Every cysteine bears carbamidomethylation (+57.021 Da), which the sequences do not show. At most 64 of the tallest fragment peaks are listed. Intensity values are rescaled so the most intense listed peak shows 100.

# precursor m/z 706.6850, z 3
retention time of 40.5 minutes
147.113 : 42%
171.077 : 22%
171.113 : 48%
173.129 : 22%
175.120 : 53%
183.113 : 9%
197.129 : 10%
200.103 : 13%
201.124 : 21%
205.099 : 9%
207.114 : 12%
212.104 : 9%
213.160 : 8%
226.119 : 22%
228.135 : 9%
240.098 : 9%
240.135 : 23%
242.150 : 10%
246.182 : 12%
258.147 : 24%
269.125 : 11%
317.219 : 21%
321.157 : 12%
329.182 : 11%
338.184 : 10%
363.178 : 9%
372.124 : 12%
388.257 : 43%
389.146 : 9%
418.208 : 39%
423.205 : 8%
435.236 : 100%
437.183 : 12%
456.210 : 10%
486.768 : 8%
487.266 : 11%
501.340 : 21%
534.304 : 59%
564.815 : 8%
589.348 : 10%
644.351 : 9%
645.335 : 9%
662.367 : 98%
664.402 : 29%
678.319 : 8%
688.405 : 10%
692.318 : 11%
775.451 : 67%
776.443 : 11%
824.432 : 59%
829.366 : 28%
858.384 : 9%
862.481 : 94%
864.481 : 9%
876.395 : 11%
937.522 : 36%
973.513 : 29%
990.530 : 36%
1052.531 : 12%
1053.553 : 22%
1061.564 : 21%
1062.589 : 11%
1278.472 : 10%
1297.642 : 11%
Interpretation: EQKFETMYAQSLQVPYR
Assignment confidence: confident, 99%
Competing matches: none in contention
Modified residues: none
Chemical formula: C95H144N24O29S
Calculated mass: 2117.0252 Da
Protein: ATP-dependent translocase ABCB1 (Abcb1b, P06795)
Protein positions: 911-927
Order not fixed by the main ion series: E1-Y8
Assigned peaks:
| m/z | ion |
|---|---|
| 173.129 | SL-CO internal |
| 175.120 | y1 |
| 183.113 | SL-H2O internal |
| 197.129 | VP internal |
| 200.103 | AQ internal |
| 201.124 | SL internal |
| 228.135 | QV internal |
| 240.098 | b2-H2O |
| 242.150 | LQ internal |
| 321.157 | y2-NH3 |
| 329.182 | QSL internal |
| 338.184 | y2 |
| 418.208 | y3-NH3 |
| 435.236 | y3 |
| 486.768 | y8-H2O²⁺ |
| 487.266 | y8-NH3²⁺ |
| 534.304 | y4 |
| 645.335 | y5-NH3 |
| 662.367 | y5 |
| 775.451 | y6 |
| 862.481 | y7 |
| 876.395 | b7-H2O |
| 973.513 | y8-NH3 |
| 990.530 | y8 |
| 1061.564 | y9 |

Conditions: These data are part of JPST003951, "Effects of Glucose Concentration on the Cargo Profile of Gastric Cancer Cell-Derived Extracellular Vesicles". The material is from Mus musculus. Experimental condition: strain: GAN-KP gastric cancer cells; material: extracellular vesicles from conditioned medium. Digestion enzyme: trypsin. Mass spectrometer used: Q Exactive.